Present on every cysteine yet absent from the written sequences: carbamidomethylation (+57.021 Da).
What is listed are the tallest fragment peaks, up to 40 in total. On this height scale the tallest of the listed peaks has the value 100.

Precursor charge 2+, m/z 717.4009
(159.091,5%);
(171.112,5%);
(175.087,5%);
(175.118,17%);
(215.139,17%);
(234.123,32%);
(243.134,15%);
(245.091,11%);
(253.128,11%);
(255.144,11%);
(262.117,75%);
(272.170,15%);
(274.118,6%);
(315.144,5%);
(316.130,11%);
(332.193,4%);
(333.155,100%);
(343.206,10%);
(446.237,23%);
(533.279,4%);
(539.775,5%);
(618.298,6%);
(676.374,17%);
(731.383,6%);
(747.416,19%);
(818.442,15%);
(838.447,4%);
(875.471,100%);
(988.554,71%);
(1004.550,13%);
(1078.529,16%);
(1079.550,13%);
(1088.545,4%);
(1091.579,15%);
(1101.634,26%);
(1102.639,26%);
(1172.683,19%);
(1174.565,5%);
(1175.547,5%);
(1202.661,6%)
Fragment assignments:
  175.118 y1
  272.170 y2
  343.206 y3
  676.374 y6
  747.416 y7
  818.442 y8
  875.471 y9
  988.554 y10
  1101.634 y11
  1172.683 y12
  262.117 b2
  333.155 b3
  446.237 b4
  1091.579 b11
  255.144 y2-NH3
  245.091 b2-NH3
  315.144 b3-H2O
  316.130 b3-NH3
  234.123 a2
  171.112 internal IG
  332.193 internal FAL
  1102.639 y11 isotope
Peptide call: NFALIGAAGYIAPR
Confidence: secure
Mods: none; Chemical formula: C67H104N18O17; Calculated monoisotopic mass: 1432.7827 Da; Precursor mass error: +3.2 ppm; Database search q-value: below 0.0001; Protein: UDP-N-acetyl-2-amino-2-deoxy-D-glucuronate oxidase (wbpB, G3XD23); Protein positions: 3-16; Protein's organism: Pseudomonas aeruginosa; Order not shown by the fragments: N1-F2, G9-I11

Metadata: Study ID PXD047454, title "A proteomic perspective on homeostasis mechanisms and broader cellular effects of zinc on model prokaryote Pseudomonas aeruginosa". Species sampled: Pseudomonas aeruginosa PAO1. Conditions of this sample: material: cells; medium: M9 minimal medium; time: 16 h (mid-log phase). Peptides were produced with trypsin as the protease. Mass spectrometer: Q Exactive.